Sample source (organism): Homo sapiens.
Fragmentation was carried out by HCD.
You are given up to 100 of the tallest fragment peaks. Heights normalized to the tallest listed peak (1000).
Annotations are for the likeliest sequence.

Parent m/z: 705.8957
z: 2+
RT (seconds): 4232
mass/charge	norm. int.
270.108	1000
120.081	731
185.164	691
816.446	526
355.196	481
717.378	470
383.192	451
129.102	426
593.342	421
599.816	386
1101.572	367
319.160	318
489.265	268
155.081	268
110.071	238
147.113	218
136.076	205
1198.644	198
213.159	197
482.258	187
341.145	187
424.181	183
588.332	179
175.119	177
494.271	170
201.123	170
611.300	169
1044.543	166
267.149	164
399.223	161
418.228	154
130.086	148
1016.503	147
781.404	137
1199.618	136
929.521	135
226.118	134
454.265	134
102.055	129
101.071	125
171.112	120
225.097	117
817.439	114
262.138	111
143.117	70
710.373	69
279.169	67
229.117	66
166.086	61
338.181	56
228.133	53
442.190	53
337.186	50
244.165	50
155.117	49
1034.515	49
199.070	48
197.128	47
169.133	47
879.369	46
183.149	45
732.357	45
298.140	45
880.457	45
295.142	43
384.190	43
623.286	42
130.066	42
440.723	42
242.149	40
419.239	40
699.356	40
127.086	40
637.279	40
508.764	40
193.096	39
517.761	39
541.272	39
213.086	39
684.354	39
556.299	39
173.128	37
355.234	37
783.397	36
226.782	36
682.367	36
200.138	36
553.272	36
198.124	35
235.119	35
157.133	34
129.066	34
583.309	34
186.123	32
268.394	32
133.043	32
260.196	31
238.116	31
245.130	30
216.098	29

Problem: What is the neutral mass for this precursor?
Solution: Result 1409.777 Da; calc: (m/z − 1.00728) × 2.

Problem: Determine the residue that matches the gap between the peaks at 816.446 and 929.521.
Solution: Spacing 113.075 -> leucine or isoleucine (L/I), residue mass 113.084.

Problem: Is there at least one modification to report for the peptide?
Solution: No, there is none to report.

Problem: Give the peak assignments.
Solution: int. PGD 270.108 | a2 185.164 | y8 816.446 | y7 717.378 | int. PGDI 383.192 | y1-H2O 129.102 | y12²⁺ 599.816 | y11 1101.572 | y3 319.160 | y5 489.265 | y1 147.113 | y12 1198.644 | b2 213.159 | b5 482.258 | y6 588.332 | int. PGDIVE 611.300 | y10 1044.543 | int. VEVA 399.223 | y4 418.228 | y1-NH3 130.086 | y9 929.521 | a5 454.265 | Imm-E 102.055 | y2 262.138 | int. AVG 228.133 | y7-H2O 699.356

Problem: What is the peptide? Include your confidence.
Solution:
- IVPGDIVEVAVGDK (confidence 99%)

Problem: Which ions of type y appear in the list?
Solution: y1, y2, y3, y4, y5, y6, y7, y8, y9, y10, y11 and y12.

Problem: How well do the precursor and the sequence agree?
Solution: Error in ppm: +0.2 (calculated m/z 705.8956).

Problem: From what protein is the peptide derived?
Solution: Sarcoplasmic/endoplasmic reticulum calcium ATPase 1 (ATP2A1, O14983), residues 145 to 158; number of other genes with the same peptide: 1.